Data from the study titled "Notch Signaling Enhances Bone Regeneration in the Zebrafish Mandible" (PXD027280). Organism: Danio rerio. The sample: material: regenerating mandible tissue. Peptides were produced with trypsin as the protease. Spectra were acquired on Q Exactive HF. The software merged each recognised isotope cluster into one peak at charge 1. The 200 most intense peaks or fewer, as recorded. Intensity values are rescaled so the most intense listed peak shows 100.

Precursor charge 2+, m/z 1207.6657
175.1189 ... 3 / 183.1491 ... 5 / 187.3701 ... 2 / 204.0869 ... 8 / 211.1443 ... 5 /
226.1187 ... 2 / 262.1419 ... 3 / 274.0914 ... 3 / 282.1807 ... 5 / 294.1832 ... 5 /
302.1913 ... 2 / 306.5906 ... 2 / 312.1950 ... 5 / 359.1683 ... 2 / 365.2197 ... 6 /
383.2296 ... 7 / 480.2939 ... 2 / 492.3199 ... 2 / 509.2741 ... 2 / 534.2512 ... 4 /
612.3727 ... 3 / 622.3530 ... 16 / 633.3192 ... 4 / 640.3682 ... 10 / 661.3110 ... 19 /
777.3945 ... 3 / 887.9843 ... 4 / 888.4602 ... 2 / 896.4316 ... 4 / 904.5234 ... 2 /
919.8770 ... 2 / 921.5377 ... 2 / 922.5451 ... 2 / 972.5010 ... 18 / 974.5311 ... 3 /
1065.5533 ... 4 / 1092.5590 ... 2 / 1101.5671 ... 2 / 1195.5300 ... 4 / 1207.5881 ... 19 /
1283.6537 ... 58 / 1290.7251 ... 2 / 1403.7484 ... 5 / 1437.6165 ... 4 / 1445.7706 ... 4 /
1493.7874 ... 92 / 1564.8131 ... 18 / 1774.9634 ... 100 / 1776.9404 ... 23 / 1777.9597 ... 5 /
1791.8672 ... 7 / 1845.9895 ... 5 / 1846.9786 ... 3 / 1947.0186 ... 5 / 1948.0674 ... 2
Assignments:
mz,ion
175.1189,y1
183.1491,internal-PI-CO
211.1443,internal-PI
226.1187,internal-PQ
282.1807,internal-APL
365.2197,internal-PIPG
383.2296,internal-PITA
492.3199,internal-PLAPI
612.3727,a7
622.3530,b7-H2O
633.3192,y11-H2O^2+
640.3682,b7
661.3110,y5
887.9843,y16^2+
921.5377,b10
922.5451,b10 isotope
1283.6537,y11
1493.7874,y13
1564.8131,y14
1774.9634,y16
1845.9895,y17
1846.9786,y17 isotope
Top candidate: LGSPITAPLAPIPGLQNLPQC[Carbamidomethyl]TR (high)
Theoretical neutral mass: 2413.3152 Da
Precursor error: +0.7 ppm
Matched intensity: 70%
Bonds covered: 7 of 22
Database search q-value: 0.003
Species: Danio rerio
Observed mass: 2413.317 Da
Stretches of unproven order: L1-T6, P8-L9, P11-I12, P13-L18, P19-T22